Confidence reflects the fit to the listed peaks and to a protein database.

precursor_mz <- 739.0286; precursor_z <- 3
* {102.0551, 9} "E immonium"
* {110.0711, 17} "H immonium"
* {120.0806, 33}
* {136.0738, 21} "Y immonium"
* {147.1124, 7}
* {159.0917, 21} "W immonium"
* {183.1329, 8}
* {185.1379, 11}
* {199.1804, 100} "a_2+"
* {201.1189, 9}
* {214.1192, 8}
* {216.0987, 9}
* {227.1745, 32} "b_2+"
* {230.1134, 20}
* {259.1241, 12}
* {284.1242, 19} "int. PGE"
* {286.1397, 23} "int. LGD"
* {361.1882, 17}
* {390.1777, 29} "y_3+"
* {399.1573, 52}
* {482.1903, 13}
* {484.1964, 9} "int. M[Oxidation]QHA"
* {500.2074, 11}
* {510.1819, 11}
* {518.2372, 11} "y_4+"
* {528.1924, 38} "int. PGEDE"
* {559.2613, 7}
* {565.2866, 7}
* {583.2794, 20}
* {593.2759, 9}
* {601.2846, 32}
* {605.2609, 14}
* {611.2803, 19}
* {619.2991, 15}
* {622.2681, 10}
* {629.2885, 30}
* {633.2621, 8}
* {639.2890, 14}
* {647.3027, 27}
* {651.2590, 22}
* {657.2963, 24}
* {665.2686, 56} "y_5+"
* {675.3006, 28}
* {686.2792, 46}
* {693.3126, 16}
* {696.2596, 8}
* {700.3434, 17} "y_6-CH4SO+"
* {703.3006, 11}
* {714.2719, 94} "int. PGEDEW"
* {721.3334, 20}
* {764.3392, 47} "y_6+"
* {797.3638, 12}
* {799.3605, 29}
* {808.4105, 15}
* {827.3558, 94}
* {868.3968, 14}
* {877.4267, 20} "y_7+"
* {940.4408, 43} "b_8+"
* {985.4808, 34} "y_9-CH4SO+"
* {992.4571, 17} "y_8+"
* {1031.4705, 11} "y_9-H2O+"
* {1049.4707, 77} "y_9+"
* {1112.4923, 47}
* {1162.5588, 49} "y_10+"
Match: LIPGEDEWILGDLVM[Oxidation]QHAY [0.99]
Modified residues: oxidation on M15
Elemental formula: C101H151N23O31S
Monoisotopic mass: 2214.0667 Da
Error: -1.2 ppm
Explained intensity: 49%
Stretches of unproven order: P3-W8, H17-Y19

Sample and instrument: The protease used was trypsin.